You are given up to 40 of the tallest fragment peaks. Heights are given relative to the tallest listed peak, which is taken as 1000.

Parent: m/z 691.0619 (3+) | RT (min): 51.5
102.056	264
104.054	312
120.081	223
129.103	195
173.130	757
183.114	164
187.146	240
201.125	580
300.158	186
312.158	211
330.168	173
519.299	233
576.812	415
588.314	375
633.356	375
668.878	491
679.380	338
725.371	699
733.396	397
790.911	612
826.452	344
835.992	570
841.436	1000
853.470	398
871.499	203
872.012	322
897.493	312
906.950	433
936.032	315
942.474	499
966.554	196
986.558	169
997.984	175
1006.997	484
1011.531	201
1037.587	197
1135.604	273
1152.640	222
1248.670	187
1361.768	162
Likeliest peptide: VTEAPVILLFLADREAWK
ID confidence: very likely, 90%
Other contenders: none
Mods: none | Chemical formula: C98H155N23O26 | Backbone bonds with an ion: 6 of 17 | Protein match: Nitroreductase family protein (C3Y92_03150, A0A4P6HKA1) | Protein positions: 70-87 | Observed mass: 2070.164 Da | Order taken from the database: P5-I7, F10-K18
Peak assignments:
1135.604  y9
1361.768  y11
835.992  y14++
936.032  y16++
986.558  y17++
201.125  b2
330.168  b3
129.103  y1-H2O
183.114  b2-H2O
312.158  b3-H2O
173.130  a2
300.158  int(LAD)
102.056  E immonium
120.081  F immonium
Likely co-fragmented peptide: TIVHDLFANTETVEAMTDEALDALKHGEVQR (5+, m/z 691.55): y5 588.314, b6 679.380, y6 725.371, b7 826.452, y7 853.470, b8 897.493, y8 966.554, b9 1011.531, y9 1037.587

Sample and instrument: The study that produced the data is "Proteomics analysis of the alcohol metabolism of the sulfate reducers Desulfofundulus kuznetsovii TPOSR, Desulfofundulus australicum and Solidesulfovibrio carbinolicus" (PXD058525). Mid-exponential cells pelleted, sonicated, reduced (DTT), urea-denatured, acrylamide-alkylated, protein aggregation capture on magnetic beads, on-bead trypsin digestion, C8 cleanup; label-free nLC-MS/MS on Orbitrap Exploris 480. Conditions of this sample: material: cells; genotype: wild type; treatment: electron donor: methanol; dose: 20 mM; medium: sulfate basal medium with cobalt and vitamin B12; time: mid-exponential phase. Protein digestion was performed with trypsin. Spectra were recorded on Orbitrap Exploris 480 using HCD fragmentation.